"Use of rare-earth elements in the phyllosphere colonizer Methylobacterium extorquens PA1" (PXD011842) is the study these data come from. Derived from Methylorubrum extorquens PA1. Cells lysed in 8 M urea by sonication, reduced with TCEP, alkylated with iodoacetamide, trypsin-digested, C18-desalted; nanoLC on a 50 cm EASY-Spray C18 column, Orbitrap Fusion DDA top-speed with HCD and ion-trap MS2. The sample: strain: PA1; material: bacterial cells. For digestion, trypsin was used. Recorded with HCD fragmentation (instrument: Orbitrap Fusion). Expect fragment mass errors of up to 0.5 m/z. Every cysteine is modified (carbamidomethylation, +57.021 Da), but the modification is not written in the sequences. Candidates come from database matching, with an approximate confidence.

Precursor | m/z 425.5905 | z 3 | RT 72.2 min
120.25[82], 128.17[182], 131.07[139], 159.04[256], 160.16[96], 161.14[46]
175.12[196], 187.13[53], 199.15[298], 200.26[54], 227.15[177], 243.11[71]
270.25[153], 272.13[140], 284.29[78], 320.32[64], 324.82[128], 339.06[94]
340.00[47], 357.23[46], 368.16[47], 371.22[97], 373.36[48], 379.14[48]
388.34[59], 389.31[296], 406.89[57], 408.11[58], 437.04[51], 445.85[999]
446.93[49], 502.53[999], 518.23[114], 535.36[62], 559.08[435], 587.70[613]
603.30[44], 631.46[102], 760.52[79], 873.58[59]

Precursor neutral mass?
1273.750 Da, which is the difference m/z − 1.00728 multiplied by 3.

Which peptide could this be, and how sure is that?
* TGLILEIFGRR: firm, 99%

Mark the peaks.
445.85 y7++ | 502.53 y8++ | 587.70 y10++ | 559.08 y9++ | 389.31 y6++ | 159.04 b2 | 175.12 y1 | 272.13 b3 | 131.07 a2 | 324.82 y5++ | 518.23 y4-NH3 | 371.22 y3-NH3 or b7++ | 120.25 Imm-F | 535.36 y4 | 388.34 y3 | 357.23 a4

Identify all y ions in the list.
y1, y3, y4, y5, y6, y7, y8, y9 and y10.

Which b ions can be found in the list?
b2 and b3.

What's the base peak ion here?
At m/z 445.85 the ion is y7++, which denotes the last 7 residues (LEIFGRR), charge 2+.